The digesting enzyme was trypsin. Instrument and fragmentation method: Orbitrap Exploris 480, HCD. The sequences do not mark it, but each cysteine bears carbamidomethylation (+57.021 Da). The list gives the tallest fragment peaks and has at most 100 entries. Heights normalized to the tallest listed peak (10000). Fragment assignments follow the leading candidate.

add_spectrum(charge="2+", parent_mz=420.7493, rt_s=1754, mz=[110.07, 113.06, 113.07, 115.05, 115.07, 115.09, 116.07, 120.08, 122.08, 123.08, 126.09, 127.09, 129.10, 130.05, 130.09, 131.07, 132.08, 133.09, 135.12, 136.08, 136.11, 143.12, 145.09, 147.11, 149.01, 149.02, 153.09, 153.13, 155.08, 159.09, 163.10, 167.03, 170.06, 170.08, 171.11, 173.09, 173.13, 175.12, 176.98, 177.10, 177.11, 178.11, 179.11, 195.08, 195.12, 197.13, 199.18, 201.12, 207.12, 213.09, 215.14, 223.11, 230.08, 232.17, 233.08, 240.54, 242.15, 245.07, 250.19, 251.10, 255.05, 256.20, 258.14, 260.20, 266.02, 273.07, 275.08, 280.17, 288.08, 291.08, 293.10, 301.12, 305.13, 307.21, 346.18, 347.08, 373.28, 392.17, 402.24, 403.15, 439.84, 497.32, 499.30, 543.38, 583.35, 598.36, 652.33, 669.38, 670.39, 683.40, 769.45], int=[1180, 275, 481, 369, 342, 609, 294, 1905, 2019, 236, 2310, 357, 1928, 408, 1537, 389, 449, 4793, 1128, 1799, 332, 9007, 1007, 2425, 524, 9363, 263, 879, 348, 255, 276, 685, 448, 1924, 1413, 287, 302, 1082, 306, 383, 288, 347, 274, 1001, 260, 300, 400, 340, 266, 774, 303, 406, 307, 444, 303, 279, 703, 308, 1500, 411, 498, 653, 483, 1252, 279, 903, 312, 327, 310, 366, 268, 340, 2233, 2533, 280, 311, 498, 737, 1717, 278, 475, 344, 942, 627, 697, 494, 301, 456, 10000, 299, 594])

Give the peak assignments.
y1-H2O (135.12) | immonium Y (136.08) | y1-NH3 (136.11) | a2 (143.12) | y1 (153.13) | b2 (171.11) | y2-H2O (232.17) | y2 (250.19) | b3 (258.14) | y3 (307.21) | y5 (583.35) | y6 (670.39) | y7 (769.45)

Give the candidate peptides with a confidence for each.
{"AVSYLGPK[Label:13C(6)]": "very strong, 99%"}

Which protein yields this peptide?
Copper transport protein ATOX1 (Atox1, O08997), residues 61 to 68.

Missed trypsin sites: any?
It has none.

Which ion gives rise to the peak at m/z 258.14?
m/z 258.14 is identified as b3, representing the first 3 residues (AVS), charge 1+.

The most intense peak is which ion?
Identity of m/z 670.39: y6 - the last 6 residues (SYLGPK), charge 1+.